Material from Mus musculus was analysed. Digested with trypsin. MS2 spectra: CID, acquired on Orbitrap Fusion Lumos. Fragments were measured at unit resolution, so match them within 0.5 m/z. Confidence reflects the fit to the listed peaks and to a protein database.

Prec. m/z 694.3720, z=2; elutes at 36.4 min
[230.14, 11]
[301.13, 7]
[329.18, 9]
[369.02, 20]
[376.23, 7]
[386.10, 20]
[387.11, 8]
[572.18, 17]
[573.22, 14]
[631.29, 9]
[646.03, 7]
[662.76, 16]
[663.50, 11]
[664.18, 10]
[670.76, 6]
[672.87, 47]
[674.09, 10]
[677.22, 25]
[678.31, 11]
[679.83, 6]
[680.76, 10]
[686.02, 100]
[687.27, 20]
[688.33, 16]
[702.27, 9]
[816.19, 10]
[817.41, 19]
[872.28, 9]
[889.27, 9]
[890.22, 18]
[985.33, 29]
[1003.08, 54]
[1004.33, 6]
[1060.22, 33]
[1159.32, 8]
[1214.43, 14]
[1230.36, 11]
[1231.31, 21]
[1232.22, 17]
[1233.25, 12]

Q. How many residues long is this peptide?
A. It has 10 residues.

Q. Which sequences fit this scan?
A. [+229.1629]-VNEESTIPNR
Match confidence: 0.99

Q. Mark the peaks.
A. 301.13 = a(1)+; 329.18 = b(1)+; 369.02 = y(3)-NH3+; 386.10 = y(3)+; 572.18 = b(3)+; 816.19 = y(7)+; 872.28 = b(6)-NH3+; 889.27 = b(6)+; 985.33 = b(7)-NH3+

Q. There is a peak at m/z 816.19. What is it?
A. m/z 816.19 corresponds to y(7)+, i.e. the last 7 residues (ESTIPNR), charge 1+.

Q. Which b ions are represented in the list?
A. b1, b3 and b6.